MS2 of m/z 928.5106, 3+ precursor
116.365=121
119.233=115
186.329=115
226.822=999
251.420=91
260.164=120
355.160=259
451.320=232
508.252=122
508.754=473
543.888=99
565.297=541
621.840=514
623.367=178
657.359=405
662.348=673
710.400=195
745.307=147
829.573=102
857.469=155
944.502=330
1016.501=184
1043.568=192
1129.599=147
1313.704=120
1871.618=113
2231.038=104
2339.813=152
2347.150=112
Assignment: [TMTpro]-EPMPQELIAAGVSLVSFSGDK[TMTpro]
Confidence: 0.99
Not ruled out: n/a
Precursor error: +1.0 ppm | Intensity explained: 37%
Ions assigned:
| m/z | ion |
|---|---|
| 355.160 | int(PQE) |
| 451.320 | y1 |
| 623.367 | y3 |
| 662.348 | b3 |
| 710.400 | y4 |
| 857.469 | y5 |
| 944.502 | y6 |
| 1016.501 | b6 |
| 1043.568 | y7 |
| 1129.599 | b7 |
| 1313.704 | b9 |

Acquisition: The digest was prepared with trypsin. MS/MS acquired on Orbitrap Fusion Lumos.